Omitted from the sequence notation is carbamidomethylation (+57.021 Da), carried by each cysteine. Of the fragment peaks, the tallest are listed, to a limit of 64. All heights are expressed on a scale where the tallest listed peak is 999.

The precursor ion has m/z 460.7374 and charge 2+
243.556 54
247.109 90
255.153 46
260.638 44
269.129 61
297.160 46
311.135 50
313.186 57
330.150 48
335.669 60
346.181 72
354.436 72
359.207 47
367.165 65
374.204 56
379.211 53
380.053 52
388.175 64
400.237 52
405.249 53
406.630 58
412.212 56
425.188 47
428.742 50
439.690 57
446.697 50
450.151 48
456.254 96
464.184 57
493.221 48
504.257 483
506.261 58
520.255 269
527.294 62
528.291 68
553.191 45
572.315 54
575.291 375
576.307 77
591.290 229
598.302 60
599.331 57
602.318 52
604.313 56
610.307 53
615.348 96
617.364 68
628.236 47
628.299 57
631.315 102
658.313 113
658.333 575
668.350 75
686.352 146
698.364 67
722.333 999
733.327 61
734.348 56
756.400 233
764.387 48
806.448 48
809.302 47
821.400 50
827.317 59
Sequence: VVMAPM[Oxidation]TR, probability 0.50; else VVM[Oxidation]APMTR, probability 0.40
Positional isomers that this scan does not fully resolve.
Protein: Old yellow enzyme (OYE)-family NADH:flavin oxidoreductase (CCNA_02213, A0A0H3C8H7)
Position in protein: 21-28
Observed mass: 919.460 Da
Identified fragments for the leading candidate: 428.742 precursor-CH4SO++ | 456.254 y4-CH4SO | 520.255 y4 | 527.294 y5-CH4SO | 591.290 y5 | 658.333 y6-CH4SO | 722.333 y6 | 821.400 y7

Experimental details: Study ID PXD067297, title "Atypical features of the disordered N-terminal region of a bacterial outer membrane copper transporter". The origin of the sample is Caulobacter vibrioides NA1000. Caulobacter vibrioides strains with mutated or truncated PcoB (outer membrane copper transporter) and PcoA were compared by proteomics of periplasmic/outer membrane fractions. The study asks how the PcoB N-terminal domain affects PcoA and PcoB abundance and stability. Sample conditions: strain: NA1000; medium: PYE. The peptides come from proteins digested with trypsin. Which instrument? timsTOF Pro.